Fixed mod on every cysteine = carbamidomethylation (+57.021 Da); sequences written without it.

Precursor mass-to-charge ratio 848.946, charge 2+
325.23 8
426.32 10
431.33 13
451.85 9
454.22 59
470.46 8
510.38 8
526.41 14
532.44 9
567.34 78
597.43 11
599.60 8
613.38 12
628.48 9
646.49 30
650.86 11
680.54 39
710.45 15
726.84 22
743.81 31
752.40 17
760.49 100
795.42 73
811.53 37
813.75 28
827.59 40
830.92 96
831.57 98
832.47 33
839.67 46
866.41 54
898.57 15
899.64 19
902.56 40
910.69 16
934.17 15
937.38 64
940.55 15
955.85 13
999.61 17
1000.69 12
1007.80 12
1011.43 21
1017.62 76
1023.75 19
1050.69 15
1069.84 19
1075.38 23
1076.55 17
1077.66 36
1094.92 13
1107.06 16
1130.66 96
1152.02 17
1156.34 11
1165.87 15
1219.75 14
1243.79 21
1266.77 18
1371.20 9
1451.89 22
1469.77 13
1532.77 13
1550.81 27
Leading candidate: (+26.02)-LANEILDAANNTGGAVK
How sure: fairly confident, 90%
Cleavages seen: 13 of 16
Species: Staphylococcus aureus
Precursor neutral mass: 1695.877 Da
Assigned peaks:
b3	325.23
a4	426.32
y5	431.33
y10^2+	451.85
b4	454.22
y6	532.44
b5	567.34
y7-18	628.48
y7	646.49
b6	680.54
y15^2+	743.81
y8	760.49
b7	795.42
y9	831.57
y9 13C	832.47
p-18^2+	839.67
b8	866.41
y10	902.56
b9	937.38
y11-18	999.61
y11-18 13C	1000.69
y11	1017.62
y12	1130.66
y13	1243.79
b12	1266.77
b15	1451.89
y15-17	1469.77
b16-18	1532.77
b16	1550.81

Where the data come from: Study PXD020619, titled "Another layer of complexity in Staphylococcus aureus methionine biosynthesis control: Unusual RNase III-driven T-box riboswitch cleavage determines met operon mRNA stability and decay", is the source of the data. Sample organism: Staphylococcus aureus subsp. aureus str. Newman. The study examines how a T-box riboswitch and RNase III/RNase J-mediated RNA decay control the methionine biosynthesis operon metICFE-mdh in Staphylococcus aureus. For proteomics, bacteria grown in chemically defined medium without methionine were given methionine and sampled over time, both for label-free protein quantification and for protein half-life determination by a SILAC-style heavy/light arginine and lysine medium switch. Sample details: strain: Newman; material: cells; medium: chemically defined medium without methionine; treatment: methionine addition after methionine deprivation; dose: 10 mM methionine. Enzyme: trypsin. Fragments were measured at unit resolution, so match them within 0.5 m/z.